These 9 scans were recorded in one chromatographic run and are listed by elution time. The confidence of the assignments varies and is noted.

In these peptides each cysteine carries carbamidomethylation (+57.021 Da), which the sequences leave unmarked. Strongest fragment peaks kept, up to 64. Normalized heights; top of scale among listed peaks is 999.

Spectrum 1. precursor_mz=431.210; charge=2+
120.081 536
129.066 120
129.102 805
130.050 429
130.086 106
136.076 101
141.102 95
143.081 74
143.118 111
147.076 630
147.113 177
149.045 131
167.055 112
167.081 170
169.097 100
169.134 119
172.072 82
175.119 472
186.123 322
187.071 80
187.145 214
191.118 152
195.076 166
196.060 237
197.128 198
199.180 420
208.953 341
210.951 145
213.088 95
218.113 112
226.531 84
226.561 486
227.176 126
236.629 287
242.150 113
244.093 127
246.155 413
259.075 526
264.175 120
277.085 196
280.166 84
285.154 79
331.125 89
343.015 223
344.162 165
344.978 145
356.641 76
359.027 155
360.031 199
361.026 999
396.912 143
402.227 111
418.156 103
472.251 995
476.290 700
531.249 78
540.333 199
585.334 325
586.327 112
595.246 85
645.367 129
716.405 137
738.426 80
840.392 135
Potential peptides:
1) EM[Oxidation]IPEAR [95%]
Annotation: 175.119 -> y1+, 213.088 -> b2-CH4SO+, 236.629 -> y4++, 246.155 -> y2+, 259.075 -> b2-H2O+, 277.085 -> b2+, 472.251 -> y4+, 585.334 -> y5+

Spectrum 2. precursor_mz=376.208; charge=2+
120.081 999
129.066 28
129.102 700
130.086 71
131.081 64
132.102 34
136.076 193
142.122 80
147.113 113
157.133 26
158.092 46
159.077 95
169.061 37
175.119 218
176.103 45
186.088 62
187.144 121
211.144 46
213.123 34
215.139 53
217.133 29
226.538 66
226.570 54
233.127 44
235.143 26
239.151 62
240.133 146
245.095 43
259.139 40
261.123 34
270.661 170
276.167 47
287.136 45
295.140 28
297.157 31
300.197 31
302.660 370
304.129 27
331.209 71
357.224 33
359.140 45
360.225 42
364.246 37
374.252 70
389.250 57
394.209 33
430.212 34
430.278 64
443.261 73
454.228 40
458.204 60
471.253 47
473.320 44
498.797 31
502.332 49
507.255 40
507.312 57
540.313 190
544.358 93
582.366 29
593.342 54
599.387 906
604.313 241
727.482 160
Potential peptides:
1) GTYVVGR [55%]
Annotation: 131.081 -> a2+, 136.076 -> Y immonium, 158.092 -> y1-NH3+, 159.077 -> b2+, 175.119 -> y1+, 304.129 -> b3-H2O+, 331.209 -> y3+, 430.278 -> y4+, 593.342 -> y5+

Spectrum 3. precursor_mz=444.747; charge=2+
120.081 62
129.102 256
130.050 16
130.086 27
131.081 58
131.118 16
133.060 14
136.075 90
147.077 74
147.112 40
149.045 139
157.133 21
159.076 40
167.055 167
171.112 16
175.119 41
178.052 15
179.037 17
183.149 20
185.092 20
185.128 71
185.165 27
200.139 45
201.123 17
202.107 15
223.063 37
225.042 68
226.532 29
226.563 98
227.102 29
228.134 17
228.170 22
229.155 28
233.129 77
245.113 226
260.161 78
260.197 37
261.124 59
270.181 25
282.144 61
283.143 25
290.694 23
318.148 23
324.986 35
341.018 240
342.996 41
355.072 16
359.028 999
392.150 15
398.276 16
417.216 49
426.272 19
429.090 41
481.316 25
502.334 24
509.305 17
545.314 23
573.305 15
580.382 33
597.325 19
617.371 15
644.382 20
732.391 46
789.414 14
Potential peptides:
1) VKVGIM[Oxidation]PE [60%]
Annotation: 130.050 -> y1-H2O+, 227.102 -> y2-H2O+, 228.170 -> b2+, 245.113 -> y2+, 392.150 -> y3+, 580.382 -> b6-CH4SO+, 597.325 -> y6-CH4SO+, 644.382 -> b6+, 789.414 -> y7+

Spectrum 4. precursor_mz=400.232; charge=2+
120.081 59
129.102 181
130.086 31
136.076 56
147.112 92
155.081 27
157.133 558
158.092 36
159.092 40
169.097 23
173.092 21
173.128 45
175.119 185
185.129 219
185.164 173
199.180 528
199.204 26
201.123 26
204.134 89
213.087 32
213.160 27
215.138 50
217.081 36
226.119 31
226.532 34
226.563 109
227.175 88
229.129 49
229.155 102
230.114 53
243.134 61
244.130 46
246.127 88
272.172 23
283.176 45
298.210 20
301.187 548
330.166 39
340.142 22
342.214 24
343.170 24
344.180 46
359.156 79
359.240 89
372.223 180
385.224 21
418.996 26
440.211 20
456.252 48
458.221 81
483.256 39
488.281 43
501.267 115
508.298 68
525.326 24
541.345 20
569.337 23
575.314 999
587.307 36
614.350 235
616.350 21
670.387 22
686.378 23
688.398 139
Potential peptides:
1) IVDKDPL [25%]
Annotation: 185.164 -> a2+, 213.160 -> b2+, 229.155 -> y2+, 344.180 -> y3+, 587.307 -> y5+, 686.378 -> y6+

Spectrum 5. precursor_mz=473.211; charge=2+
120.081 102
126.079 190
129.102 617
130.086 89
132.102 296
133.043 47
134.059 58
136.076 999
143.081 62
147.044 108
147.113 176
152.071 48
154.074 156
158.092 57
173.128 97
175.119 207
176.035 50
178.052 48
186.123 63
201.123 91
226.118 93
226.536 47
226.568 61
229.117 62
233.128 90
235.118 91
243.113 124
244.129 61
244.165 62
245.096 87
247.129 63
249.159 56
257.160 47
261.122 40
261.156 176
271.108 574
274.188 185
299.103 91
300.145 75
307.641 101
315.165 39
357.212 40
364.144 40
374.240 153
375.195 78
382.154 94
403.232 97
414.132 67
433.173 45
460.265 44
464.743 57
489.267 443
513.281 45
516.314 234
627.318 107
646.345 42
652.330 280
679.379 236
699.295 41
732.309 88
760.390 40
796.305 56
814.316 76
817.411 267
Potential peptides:
1) HPM[Oxidation]PYGDL [45%]
Annotation: 132.102 -> y1+, 136.076 -> Y immonium, 229.117 -> y2-H2O+, 235.118 -> b2+, 247.129 -> y2+, 364.144 -> b3-H2O+, 382.154 -> b3+, 433.173 -> internal PYGD, 699.295 -> b6+, 796.305 -> b7-H2O+, 814.316 -> b7+

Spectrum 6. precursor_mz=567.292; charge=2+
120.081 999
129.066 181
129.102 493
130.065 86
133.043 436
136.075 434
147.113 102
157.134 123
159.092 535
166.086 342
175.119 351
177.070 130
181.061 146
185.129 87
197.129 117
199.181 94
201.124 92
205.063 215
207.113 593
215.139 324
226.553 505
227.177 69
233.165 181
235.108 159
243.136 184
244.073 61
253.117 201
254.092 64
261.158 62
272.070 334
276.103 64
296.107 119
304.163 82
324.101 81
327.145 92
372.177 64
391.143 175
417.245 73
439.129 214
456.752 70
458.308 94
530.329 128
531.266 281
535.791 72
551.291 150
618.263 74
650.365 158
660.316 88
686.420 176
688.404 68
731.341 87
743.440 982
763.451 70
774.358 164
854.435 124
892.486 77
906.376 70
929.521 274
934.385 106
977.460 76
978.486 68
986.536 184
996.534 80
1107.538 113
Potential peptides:
1) M[Oxidation]GWGGVLIER [99%]
Annotation: 159.092 -> W immonium, 175.119 -> y1+, 177.070 -> a2+, 205.063 -> b2+, 304.163 -> y2+, 327.145 -> b3-CH4SO+, 391.143 -> b3+, 417.245 -> y3+, 456.752 -> y8-NH3++, 530.329 -> y4+, 686.420 -> y6+, 743.440 -> y7+, 929.521 -> y8+, 986.536 -> y9+

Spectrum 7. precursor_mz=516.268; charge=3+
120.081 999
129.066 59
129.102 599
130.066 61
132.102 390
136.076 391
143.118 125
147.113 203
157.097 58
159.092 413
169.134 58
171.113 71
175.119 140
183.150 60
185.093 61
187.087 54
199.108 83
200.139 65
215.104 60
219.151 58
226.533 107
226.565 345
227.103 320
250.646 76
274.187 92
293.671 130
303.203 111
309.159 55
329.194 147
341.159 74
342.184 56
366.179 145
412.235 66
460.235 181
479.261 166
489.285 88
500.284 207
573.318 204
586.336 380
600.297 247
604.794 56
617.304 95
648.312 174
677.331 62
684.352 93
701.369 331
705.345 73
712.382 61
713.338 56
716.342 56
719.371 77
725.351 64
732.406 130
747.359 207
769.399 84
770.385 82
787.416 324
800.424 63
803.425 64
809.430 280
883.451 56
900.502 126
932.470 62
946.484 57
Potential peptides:
1) KVDEAGFVDPWGVK [99%]
Annotation: 120.081 -> F immonium, 129.102 -> y1-H2O+, 147.113 -> y1+, 159.092 -> W immonium, 293.671 -> y5++, 303.203 -> y3+, 341.159 -> internal PWG, 342.184 -> y6-H2O++, 489.285 -> y4+, 586.336 -> y5+, 600.297 -> b6+, 701.369 -> y6+, 719.371 -> a7+, 747.359 -> b7+, 800.424 -> y7+

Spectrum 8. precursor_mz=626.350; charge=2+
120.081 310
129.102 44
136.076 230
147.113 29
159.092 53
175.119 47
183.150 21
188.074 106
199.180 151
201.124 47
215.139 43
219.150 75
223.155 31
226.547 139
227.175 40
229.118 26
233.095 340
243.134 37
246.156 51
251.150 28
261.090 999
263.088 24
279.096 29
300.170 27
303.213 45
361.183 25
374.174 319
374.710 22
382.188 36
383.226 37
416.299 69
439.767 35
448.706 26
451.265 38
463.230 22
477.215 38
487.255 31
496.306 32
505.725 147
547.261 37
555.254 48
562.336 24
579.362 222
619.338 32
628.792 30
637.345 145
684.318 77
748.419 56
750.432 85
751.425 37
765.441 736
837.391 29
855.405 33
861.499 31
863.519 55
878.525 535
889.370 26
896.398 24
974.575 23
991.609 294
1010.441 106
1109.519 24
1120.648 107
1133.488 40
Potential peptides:
1) MEIIWYLRK [99%]
Annotation: 129.102 -> y1-H2O+, 136.076 -> Y immonium, 147.113 -> y1+, 159.092 -> W immonium, 199.180 -> internal II-CO, 215.139 -> internal EI-CO, 227.175 -> internal II, 233.095 -> a2+, 243.134 -> internal EI, 261.090 -> b2+, 300.170 -> internal IW, 303.213 -> y2+, 374.174 -> b3+, 374.710 -> y5-NH3++, 383.226 -> y5++, 416.299 -> y3+, 439.767 -> y6++, 463.230 -> internal IWY, 487.255 -> b4+, 496.306 -> y7++, 562.336 -> y4-NH3+, 579.362 -> y4+, 619.338 -> internal WYLR, 748.419 -> y5-NH3+, 765.441 -> y5+, 861.499 -> y6-NH3+, 878.525 -> y6+, 974.575 -> y7-NH3+, 991.609 -> y7+, 1120.648 -> y8+

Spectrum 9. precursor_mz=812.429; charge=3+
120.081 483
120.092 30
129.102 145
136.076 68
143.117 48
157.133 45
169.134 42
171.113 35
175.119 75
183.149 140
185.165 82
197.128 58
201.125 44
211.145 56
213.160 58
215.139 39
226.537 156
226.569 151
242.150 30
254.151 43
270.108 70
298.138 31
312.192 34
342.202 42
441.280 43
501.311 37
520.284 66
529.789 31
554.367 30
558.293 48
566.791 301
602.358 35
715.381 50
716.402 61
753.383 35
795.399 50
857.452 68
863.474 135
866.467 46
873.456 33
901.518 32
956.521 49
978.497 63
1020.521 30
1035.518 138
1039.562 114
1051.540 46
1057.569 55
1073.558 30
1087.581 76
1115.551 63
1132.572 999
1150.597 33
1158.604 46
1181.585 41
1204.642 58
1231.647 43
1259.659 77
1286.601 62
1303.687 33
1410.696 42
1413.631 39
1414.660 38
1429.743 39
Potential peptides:
1) ALKQLGMDVTFVPGDFNTLVNR [99%]
Annotation: 120.081 -> F immonium, 143.117 -> internal LG-CO, 157.133 -> a2+, 169.134 -> internal VP-CO, 171.113 -> internal LG, 175.119 -> y1+, 185.165 -> internal LV-CO, 197.128 -> internal VP, 201.125 -> internal VT, 213.160 -> internal LV, 215.139 -> internal TL, 242.150 -> internal QL, 254.151 -> internal VPG, 270.108 -> internal PGD, 441.280 -> b4+, 501.311 -> y4+, 520.284 -> b10-H2O++, 554.367 -> b5+, 566.791 -> y10++, 602.358 -> y5+, 716.402 -> y6+, 857.452 -> b8+, 863.474 -> y7+, 956.521 -> b9+, 978.497 -> y8+, 1035.518 -> y9+, 1039.562 -> b10-H2O+, 1057.569 -> b10+, 1115.551 -> y10-NH3+, 1132.572 -> y10+, 1204.642 -> b11+, 1231.647 -> y11+, 1303.687 -> b12+

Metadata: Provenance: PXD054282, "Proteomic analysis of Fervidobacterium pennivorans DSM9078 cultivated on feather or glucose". Organism of origin: Fervidobacterium pennivorans DSM 9078. Digestion: trypsin. The mass spectrometer was Orbitrap Exploris 480.